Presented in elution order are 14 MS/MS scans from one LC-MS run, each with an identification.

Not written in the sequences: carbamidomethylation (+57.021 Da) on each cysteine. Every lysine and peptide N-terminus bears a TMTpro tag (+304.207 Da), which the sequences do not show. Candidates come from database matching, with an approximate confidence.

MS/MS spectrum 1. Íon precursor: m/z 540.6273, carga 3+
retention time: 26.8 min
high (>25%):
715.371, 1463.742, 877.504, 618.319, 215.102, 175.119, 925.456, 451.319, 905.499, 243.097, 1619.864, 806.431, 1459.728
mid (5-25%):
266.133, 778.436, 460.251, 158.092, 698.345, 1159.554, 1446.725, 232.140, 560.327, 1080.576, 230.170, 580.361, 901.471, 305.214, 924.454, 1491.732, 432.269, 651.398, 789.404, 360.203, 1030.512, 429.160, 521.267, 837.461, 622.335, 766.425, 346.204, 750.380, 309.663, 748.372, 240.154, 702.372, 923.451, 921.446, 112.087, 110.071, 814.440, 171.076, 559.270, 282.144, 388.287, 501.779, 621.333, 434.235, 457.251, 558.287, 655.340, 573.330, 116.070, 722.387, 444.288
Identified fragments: 175.119 (y1 +R); 434.235 (y4 +STA); 521.267 (y5 +S); 618.319 (y6 +P); 309.663 (y6++); 715.371 (y7 +P); 814.440 (y8 +V); 901.471 (y9 +S); 1030.512 (y10 +E); 1159.554 (y11 +E); 360.203 (b3++ +REE); 806.431 (b4 +S); 905.499 (b5 +V); 501.779 (b6++ +P); 158.092 (y1-NH3); 698.345 (y7-NH3); 573.330 (b2-NH3); 702.372 (b3-NH3); 789.404 (b4-NH3); 778.436 (a4); 877.504 (a5); 1619.864 (prec); 282.144 (int. PPS); 112.087 (R-NH3 immonium); 305.214 (intact tag)
Peptide: REESVPPSSTAR [firm]
Elemental formula: C61[13C]7H115N19[15N]2O24
Precursor error: +0.1 ppm
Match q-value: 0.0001

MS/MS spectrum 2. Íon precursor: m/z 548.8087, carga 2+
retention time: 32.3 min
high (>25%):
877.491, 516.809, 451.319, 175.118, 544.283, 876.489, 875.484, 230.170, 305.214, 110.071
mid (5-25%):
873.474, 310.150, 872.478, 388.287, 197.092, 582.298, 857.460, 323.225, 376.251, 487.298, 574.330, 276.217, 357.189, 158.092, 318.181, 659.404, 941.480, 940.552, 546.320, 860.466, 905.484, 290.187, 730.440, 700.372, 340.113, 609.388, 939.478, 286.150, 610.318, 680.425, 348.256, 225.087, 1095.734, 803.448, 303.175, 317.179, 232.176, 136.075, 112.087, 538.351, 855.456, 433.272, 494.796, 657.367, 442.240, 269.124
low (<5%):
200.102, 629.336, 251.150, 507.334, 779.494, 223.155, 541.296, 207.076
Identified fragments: 175.118 (y1 +R); 303.175 (y2 +Q); 487.298 (y4 +IA); 574.330 (y5 +S); 376.251 (b1 +A); 610.318 (b3 +M[Oxidation]S); 158.092 (y1-NH3); 286.150 (y2-NH3); 357.189 (y3-NH3); 657.367 (y6-CH4SO); 546.320 (b3-CH4SO); 659.404 (b4-CH4SO); 730.440 (b5-CH4SO); 348.256 (a1); 516.809 (prec-CH4SO++); 112.087 (R-NH3 immonium); 305.214 (intact tag)
Peptide: AM[Oxidation]SIAQR [good]; AM[Oxidation]SLAQR [speculative]
These differ only by I and L, which have the same mass.
Elemental formula: C39[13C]7H82N12[15N]2O14S
Precursor error: -0.2 ppm
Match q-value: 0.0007

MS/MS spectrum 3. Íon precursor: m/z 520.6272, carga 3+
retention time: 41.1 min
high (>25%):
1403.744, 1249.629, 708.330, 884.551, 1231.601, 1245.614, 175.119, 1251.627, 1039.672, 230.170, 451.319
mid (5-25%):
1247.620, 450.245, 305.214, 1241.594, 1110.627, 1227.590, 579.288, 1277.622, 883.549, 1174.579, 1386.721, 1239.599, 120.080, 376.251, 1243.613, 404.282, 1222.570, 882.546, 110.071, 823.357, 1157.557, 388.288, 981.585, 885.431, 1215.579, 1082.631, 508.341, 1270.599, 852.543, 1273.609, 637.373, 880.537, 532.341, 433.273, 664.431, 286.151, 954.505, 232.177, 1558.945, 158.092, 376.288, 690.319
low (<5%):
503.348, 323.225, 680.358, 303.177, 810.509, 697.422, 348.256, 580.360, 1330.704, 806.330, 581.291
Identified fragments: 175.119 (y1 +R); 303.177 (y2 +Q); 450.245 (y3 +F); 579.288 (y4 +E); 708.330 (y5 +E); 823.357 (y6 +D); 852.543 (b2 +KD); 981.585 (b3 +E); 1110.627 (b4 +E); 158.092 (y1-NH3); 286.151 (y2-NH3); 690.319 (y5-H2O); 806.330 (y6-NH3); 1082.631 (a4); 120.080 (F immonium); 305.214 (intact tag)
Peptide: KDEEFQR [firm]
Elemental formula: C56[13C]14H112N14[15N]4O21
Precursor error: -0.2 ppm
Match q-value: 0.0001

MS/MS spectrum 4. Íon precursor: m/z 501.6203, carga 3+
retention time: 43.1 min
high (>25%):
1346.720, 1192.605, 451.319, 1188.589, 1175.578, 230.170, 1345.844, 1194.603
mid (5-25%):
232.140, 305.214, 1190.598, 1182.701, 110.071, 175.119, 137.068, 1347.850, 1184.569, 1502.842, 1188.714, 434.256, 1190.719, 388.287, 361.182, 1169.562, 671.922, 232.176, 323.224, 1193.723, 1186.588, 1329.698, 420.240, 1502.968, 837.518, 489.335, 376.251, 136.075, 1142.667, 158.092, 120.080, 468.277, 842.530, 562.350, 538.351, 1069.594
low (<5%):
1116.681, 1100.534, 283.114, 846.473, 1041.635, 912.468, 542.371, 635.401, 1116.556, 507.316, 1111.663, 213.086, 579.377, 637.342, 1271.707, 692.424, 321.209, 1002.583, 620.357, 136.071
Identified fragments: 175.119 (y1 +R); 232.140 (y2 +G); 361.182 (y3 +E); 1069.594 (y6 +FKE); 434.256 (b1 +E); 507.316 (b3++ +FK); 1142.667 (b4 +E); 1271.707 (b5 +E); 158.092 (y1-NH3); 1502.842 (prec); 120.080 (F immonium); 305.214 (intact tag)
Peptide: EFKEEGR [good]
Elemental formula: C54[13C]14H109N13[15N]4O20
Precursor error: +0.3 ppm
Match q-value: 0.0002

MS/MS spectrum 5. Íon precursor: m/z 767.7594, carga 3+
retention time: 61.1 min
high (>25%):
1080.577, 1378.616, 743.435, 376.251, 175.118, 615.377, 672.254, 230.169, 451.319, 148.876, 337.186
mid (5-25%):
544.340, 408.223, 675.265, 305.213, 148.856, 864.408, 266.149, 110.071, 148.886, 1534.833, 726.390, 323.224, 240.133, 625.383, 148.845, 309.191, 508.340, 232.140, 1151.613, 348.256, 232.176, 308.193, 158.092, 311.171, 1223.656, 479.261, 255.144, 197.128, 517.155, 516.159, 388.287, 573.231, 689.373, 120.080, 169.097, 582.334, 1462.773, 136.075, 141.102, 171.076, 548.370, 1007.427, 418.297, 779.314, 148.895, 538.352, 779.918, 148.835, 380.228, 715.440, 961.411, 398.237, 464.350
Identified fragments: 175.118 (y1 +R); 582.334 (y6); 726.390 (y8 +GS); 1080.577 (y12); 1151.613 (y13 +A); 779.918 (y18++); 376.251 (b1 +A); 544.340 (b3 +PA); 615.377 (b4 +A); 743.435 (b5 +Q); 158.092 (y1-NH3); 255.144 (y2-NH3); 348.256 (a1); 715.440 (a5); 240.133 (int. PAA); 266.149 (int. PPA); 311.171 (int. PAAA); 337.186 (int. PPAA); 408.223 (int. PPAAA); 479.261 (int. PPAAAA); 305.213 (intact tag)
Peptide: APAAQPPAAAAPSAVGSPAAAPR [good]
Elemental formula: C95[13C]7H166N28[15N]2O30
Precursor error: +0.1 ppm
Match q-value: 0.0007

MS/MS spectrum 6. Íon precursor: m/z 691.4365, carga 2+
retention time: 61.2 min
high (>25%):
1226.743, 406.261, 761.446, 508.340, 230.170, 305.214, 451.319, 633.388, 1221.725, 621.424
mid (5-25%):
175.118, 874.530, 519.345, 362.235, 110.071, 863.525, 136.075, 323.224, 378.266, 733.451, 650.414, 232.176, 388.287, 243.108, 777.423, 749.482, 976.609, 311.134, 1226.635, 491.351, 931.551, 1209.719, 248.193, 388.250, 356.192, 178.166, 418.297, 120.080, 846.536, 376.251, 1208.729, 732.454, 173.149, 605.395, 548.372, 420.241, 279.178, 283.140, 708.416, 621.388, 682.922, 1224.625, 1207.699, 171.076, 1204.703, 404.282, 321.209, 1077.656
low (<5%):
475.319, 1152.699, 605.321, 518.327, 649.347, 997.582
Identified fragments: 451.319 (y1 +K); 508.340 (y2 +G); 621.424 (y3 +I); 749.482 (y4 +Q); 863.525 (y5 +N); 976.609 (y6 +I); 406.261 (b1 +T); 519.345 (b2 +I); 633.388 (b3 +N); 761.446 (b4 +Q); 874.530 (b5 +I); 931.551 (b6 +G); 732.454 (y4-NH3); 378.266 (a1); 491.351 (a2); 605.395 (a3); 733.451 (a4); 846.536 (a5); 682.922 (prec-NH3++); 243.108 (int. NQ); 356.192 (int. INQ); 305.214 (intact tag)
Peptide: TINQIGK [firm]
Elemental formula: C49[13C]14H110N12[15N]4O17
Precursor error: -0.1 ppm
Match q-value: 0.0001

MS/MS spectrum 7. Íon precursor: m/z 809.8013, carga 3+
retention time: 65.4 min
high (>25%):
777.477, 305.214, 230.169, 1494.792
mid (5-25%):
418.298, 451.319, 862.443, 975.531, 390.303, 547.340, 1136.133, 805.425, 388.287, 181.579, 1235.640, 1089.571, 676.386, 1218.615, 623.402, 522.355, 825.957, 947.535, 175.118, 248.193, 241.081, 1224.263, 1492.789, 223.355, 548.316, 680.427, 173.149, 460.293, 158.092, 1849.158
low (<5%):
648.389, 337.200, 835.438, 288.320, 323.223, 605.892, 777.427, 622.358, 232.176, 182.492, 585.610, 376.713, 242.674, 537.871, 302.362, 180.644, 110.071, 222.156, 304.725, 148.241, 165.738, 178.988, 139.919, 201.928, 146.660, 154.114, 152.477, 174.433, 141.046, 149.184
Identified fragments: 451.319 (y1 +K); 522.355 (y2 +A); 623.402 (y3 +T); 680.427 (y4 +G); 777.477 (y5 +P); 418.298 (b1 +I); 547.340 (b2 +E); 676.386 (b3 +E); 805.425 (b4 +E); 862.443 (b5 +G); 975.531 (b6 +L); 1089.571 (b7 +N); 1218.615 (b8 +E); 825.957 (b9++ +K); 390.303 (a1); 648.389 (a3); 777.427 (a4); 947.535 (a6); 305.214 (intact tag)
Peptide: IEEEGLNEKPGTAK [firm]
Elemental formula: C88[13C]21H182N20[15N]6O34
Precursor error: -0.7 ppm
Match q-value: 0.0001

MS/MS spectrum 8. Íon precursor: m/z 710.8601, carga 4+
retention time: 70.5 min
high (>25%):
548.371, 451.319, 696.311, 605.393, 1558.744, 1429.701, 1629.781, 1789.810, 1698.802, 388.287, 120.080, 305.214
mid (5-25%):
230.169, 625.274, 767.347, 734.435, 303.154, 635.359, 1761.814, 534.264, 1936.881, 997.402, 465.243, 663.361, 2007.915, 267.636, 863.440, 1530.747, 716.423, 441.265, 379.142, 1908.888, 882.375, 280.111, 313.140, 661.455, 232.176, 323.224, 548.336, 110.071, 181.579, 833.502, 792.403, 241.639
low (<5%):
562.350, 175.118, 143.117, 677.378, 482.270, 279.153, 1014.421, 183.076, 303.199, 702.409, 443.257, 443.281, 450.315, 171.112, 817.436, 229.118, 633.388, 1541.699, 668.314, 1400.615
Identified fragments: 451.319 (y1 +K); 548.371 (y2 +P); 605.393 (y3 +G); 303.199 (y3++); 734.435 (y4 +E); 833.502 (y5 +V); 465.243 (b1 +C); 625.274 (b2 +C); 696.311 (b3 +A); 767.347 (b4 +A); 882.375 (b5 +D); 997.402 (b6 +D); 1429.701 (b7 +K); 1558.744 (b8 +E); 1629.781 (b9 +A); 1789.810 (b10 +C); 1936.881 (b11 +F); 2007.915 (b12 +A); 716.423 (y4-H2O); 668.314 (a3); 1530.747 (a8); 1761.814 (a10); 1908.888 (a11); 143.117 (int. AV-CO); 171.112 (int. AV); 229.118 (int. VE); 379.142 (int. ACF); 548.336 (int. DK); 562.350 (int. KE); 633.388 (int. KEA); 663.361 (int. DDK); 677.378 (int. DKE); 792.403 (int. DDKE); 120.080 (F immonium); 305.214 (intact tag)
Peptide: CCAADDKEACFAVEGPK [firm]
Elemental formula: C102[13C]21H197N25[15N]6O38S3
Precursor error: -0.4 ppm
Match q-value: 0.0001

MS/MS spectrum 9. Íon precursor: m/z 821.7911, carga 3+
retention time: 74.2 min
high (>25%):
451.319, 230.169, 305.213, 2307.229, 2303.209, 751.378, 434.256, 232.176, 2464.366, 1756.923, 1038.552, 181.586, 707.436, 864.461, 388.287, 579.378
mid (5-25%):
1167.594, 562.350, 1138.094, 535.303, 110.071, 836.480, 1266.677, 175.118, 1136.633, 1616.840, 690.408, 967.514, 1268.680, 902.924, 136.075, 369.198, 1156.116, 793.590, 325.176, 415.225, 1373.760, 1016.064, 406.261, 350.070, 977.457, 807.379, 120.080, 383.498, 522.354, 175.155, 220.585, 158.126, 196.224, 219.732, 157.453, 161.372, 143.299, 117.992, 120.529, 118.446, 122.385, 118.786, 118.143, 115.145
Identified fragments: 451.319 (y1 +K); 579.378 (y2 +Q); 707.436 (y3 +Q); 836.480 (y4 +E); 967.514 (y5 +M); 1038.552 (y6 +A); 1167.594 (y7 +E); 434.256 (b1 +E); 535.303 (b2 +T); 751.378 (b4 +SE); 864.461 (b5 +L); 1756.923 (b10); 562.350 (y2-NH3); 690.408 (y3-NH3); 406.261 (a1); 305.213 (intact tag)
Peptide: ETSELKEAMEQQK [firm]
Elemental formula: C87[13C]21H182N20[15N]6O35S
Precursor error: +0.3 ppm
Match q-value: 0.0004

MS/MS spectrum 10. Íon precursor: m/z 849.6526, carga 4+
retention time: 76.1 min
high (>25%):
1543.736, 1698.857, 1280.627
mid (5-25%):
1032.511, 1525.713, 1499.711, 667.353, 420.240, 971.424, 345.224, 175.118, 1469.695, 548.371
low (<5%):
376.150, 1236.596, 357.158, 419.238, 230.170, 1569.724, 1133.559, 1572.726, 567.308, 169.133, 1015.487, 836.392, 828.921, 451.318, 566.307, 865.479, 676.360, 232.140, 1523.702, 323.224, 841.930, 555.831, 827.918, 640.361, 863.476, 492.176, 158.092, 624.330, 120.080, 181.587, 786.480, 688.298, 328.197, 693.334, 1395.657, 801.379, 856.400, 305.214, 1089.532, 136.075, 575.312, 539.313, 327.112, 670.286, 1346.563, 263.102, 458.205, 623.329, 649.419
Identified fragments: 451.318 (y1 +K); 548.371 (y2 +P); 649.419 (y3 +T); 786.480 (y4 +H); 555.831 (y7++ +PQV); 1395.657 (y21++); 420.240 (b1 +D); 693.334 (b4 +GES); 856.400 (b5 +Y); 971.424 (b6 +D); 1346.563 (b9 +PYD); 120.080 (F immonium); 136.075 (Y immonium); 305.214 (intact tag)
Peptide: DGESYDPYDFSEAETQM[Oxidation]PQVHTPK [good]
Elemental formula: C136[13C]14H221N31[15N]4O52S
Precursor error: +0.5 ppm
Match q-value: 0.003
Probable co-eluting peptide: DFTPVCTTELGR, 2+, precursor 850.44. Ions: 175.118 (y1); 232.140 (y2); 345.224 (y3); 567.308 (b2); 575.312 (y5); 676.360 (y6); 836.392 (y7); 1032.511 (y9); 1133.559 (y10); 1280.627 (y11)

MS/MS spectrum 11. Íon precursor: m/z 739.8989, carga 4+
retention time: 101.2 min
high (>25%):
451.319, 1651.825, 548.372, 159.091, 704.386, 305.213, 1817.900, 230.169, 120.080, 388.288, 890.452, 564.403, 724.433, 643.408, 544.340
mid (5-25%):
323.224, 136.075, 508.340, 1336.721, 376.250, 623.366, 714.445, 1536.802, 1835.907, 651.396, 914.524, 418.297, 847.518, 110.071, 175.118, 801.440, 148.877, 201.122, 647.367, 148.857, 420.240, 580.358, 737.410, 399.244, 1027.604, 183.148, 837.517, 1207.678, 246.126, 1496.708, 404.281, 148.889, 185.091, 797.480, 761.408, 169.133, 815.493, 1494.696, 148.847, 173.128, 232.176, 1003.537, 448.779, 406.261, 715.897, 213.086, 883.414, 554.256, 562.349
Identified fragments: 451.319 (y1 +K); 580.358 (y2 +E); 651.396 (y3 +A); 847.518 (y5 +PV); 404.281 (b1 +V); 647.367 (b3 +DQ); 761.408 (b4 +N); 890.452 (b5 +E); 1003.537 (b6 +L); 562.349 (y2-H2O); 120.080 (F immonium); 305.213 (intact tag)
Peptide: VDQNELVSASESQTGFLPVAEK [good]
Elemental formula: C117[13C]14H212N28[15N]4O44
Precursor error: -0.7 ppm
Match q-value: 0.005

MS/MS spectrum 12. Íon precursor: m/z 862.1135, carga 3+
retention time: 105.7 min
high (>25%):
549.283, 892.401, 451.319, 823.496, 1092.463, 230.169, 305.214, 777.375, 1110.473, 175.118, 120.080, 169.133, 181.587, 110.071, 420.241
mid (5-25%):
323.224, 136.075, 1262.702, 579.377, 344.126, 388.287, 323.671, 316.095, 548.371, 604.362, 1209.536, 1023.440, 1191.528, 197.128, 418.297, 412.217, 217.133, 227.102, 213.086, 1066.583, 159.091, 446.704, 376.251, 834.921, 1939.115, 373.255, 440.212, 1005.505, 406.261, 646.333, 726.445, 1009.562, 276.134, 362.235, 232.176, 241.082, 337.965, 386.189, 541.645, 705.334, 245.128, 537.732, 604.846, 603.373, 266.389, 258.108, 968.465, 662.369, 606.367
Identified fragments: 451.319 (y1 +K); 579.377 (y2 +Q); 726.445 (y3 +F); 823.496 (y4 +P); 1009.562 (y6 +GE); 1066.583 (y7 +G); 1262.702 (y9 +PV); 420.241 (b1 +D); 549.283 (b2 +E); 646.333 (b3 +P); 777.375 (b4 +M); 892.401 (b5 +D); 1023.440 (b6 +M); 1110.473 (b7 +S); 1209.536 (b8 +V); 1092.463 (b7-H2O); 1191.528 (b8-H2O); 169.133 (int. PV-CO); 197.128 (int. PV); 217.133 (int. PF-CO); 227.102 (int. EP); 245.128 (int. PF); 276.134 (int. FQ); 344.126 (int. PMD); 440.212 (int. PVGGE); 120.080 (F immonium); 305.214 (intact tag)
Peptide: DEPMDMSVIPVGGEPFQK [firm]
Elemental formula: C102[13C]14H184N22[15N]4O35S2
Precursor error: -0.9 ppm
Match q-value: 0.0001

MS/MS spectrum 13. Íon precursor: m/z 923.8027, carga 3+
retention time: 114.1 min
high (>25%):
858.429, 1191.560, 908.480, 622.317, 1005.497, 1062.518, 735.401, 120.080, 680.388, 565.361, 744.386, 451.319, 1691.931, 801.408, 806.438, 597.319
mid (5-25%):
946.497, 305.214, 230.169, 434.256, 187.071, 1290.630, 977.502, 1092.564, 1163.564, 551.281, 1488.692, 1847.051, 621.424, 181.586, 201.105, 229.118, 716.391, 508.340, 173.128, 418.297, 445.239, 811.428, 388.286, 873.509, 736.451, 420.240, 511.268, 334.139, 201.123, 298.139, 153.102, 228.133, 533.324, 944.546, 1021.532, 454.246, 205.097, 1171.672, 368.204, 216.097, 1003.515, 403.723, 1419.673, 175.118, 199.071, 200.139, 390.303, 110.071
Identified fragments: 451.319 (y1 +K); 565.361 (y2 +N); 680.388 (y3 +D); 811.428 (y4 +M); 908.480 (y5 +P); 434.256 (b1 +E); 597.319 (b2 +Y); 744.386 (b3 +F); 801.408 (b4 +G); 858.429 (b5 +G); 1005.497 (b6 +F); 1062.518 (b7 +G); 1191.560 (b8 +E); 1290.630 (b9 +V); 1419.673 (b10 +E); 1488.692 (b11-H2O); 716.391 (a3); 977.502 (a6); 1163.564 (a8); 173.128 (int. SI-CO); 187.071 (int. GE); 201.123 (int. SI); 205.097 (int. FG); 229.118 (int. EV); 334.139 (int. FGE); 120.080 (F immonium); 305.214 (intact tag)
Peptide: EYFGGFGEVESIELPMDNK [firm]
Elemental formula: C113[13C]14H191N23[15N]4O39S
Precursor error: -0.1 ppm
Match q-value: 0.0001

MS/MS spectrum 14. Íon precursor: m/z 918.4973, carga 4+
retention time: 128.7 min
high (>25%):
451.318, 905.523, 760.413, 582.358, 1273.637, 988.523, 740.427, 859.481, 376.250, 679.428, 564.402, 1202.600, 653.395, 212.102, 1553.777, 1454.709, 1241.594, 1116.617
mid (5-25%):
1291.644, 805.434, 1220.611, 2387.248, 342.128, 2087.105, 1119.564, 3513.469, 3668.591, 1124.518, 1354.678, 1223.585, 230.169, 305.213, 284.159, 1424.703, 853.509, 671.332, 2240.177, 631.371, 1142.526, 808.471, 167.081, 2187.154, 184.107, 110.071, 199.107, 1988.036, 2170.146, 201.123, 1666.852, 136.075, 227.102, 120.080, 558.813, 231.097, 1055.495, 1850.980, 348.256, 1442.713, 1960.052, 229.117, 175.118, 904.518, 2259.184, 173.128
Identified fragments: 451.318 (y1 +K); 564.402 (y2 +L); 679.428 (y3 +D); 808.471 (y4 +E); 905.523 (y5 +P); 1116.617 (y7 +PN); 558.813 (y7++); 376.250 (b1 +A); 631.371 (b4 +PSA); 760.413 (b5 +E); 859.481 (b6 +V); 988.523 (b7 +E); 1119.564 (b8 +M); 1220.611 (b9 +T); 1291.644 (b10 +A); 1454.709 (b11 +Y); 1553.777 (b12 +V); 1666.852 (b13 +I); 1850.980 (b15 +LA); 1988.036 (b16 +H); 2087.105 (b17 +V); 2259.184 (b19 +TA); 2387.248 (b20 +Q); 1202.600 (b9-H2O); 1273.637 (b10-H2O); 2170.146 (b18-H2O); 348.256 (a1); 1960.052 (a16); 173.128 (int. VT-CO); 184.107 (int. PN-CO); 199.107 (int. PE-CO); 201.123 (int. VT); 212.102 (int. PN); 227.102 (int. PE); 229.117 (int. EV); 342.128 (int. PED); 110.071 (H immonium); 136.075 (Y immonium); 305.213 (intact tag)
Peptide: APSAEVEMTAYVILAHVTAQPAPNPEDLK [firm]
Elemental formula: C152[13C]14H266N36[15N]4O50S
Precursor error: +0.8 ppm
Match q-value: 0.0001

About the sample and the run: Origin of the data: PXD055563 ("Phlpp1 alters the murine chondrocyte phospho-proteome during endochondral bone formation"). This one is from Mus musculus. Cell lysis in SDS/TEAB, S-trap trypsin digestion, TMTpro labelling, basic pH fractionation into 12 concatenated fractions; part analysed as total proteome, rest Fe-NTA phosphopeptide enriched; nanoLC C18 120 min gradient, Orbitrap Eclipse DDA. Experimental condition: material: chondrocytes; extract: total protein (unenriched); fraction: 11. The digesting enzyme was trypsin.